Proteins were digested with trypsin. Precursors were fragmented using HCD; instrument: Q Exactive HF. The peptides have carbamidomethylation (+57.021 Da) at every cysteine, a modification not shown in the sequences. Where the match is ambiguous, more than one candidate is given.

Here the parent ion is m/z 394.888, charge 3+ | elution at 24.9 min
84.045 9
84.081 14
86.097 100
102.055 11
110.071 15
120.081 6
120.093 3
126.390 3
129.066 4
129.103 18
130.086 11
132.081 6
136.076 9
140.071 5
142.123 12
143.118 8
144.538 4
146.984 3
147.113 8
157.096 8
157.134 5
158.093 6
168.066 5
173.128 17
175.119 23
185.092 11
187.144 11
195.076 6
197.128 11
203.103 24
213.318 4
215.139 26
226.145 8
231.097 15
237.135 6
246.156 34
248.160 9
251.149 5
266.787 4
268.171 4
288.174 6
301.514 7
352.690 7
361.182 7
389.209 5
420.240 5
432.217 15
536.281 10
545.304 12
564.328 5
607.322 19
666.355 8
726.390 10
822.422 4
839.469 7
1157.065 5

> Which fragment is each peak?
147.113 = y1 +K, 248.160 = y2 +T, 726.390 = y6, 839.469 = y7 +L, 420.240 = y7++, 215.139 = b2 +IT, 129.103 = y1-H2O, 130.086 = y1-NH3, 197.128 = b2-H2O, 187.144 = a2, 389.209 = precursor-NH3+++, 84.045 = E-H2O immonium, 84.081 = K-NH3 immonium, 86.097 = L/I immonium, 102.055 = E immonium, 110.071 = H immonium

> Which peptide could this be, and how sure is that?
ITELNNHLTK
Assignment confidence: 0.99

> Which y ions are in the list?
y1, y2, y6 and y7.

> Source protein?
Leucine--tRNA ligase (leuS, A0ABY6I516), residues 825 to 834.

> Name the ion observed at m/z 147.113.
m/z 147.113 is due to y1, that is, the last residue (K), charge 1+.

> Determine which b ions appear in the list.
b2.